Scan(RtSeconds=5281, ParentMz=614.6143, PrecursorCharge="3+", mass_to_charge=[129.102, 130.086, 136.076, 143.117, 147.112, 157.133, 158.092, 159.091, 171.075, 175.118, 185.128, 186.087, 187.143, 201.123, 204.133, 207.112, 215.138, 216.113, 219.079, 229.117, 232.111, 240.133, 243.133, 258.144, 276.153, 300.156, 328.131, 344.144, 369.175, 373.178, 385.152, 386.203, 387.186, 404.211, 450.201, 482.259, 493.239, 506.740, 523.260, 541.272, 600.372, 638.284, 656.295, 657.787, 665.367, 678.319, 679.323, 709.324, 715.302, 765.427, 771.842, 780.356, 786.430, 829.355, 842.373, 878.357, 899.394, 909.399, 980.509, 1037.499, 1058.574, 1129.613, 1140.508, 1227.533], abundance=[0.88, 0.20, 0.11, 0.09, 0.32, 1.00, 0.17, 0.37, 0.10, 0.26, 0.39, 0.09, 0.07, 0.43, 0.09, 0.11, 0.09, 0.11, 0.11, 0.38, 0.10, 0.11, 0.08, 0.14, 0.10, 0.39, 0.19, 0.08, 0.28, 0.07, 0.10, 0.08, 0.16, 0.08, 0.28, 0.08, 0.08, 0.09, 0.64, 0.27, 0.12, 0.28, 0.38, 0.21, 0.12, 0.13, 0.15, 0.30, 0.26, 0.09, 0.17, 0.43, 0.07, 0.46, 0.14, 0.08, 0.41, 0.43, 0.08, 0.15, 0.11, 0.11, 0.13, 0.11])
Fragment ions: {"175.118": "y1", "523.260": "y4", "638.284": "y5", "709.324": "y6", "780.356": "y7", "909.399": "y8", "1037.499": "y9", "1140.508": "y10", "1227.533": "y11", "657.787": "y12^2+", "715.302": "y13^2+", "771.842": "y14^2+", "829.355": "y15^2+", "185.128": "b2", "300.156": "b3", "158.092": "y1-NH3", "157.133": "a2", "201.123": "internal LD-CO", "229.117": "internal LD", "232.111": "internal CK", "240.133": "internal KE-H2O", "258.144": "internal KE", "344.144": "internal DLD", "136.076": "imm. Y"}
ID: ALDLDSSCKEAADGYQR
How sure: 99%
Alternative assignments: none close
Molecular formula: C75H120N22O30S | Explained intensity: 52% | Bonds covered: 13 of 16 | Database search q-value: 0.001 | Neutral mass: 1840.821 Da

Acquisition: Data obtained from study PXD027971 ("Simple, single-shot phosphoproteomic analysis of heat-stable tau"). Species in the dataset: Macaca mulatta and Rattus norvegicus. Conditions of this sample: material: dorsolateral prefrontal cortex; time: 28.6 years of age; age group: aged; extract: heat-stable fraction, total lysate (unenriched). The proteins underwent trypsin digestion. Data acquired on Q Exactive.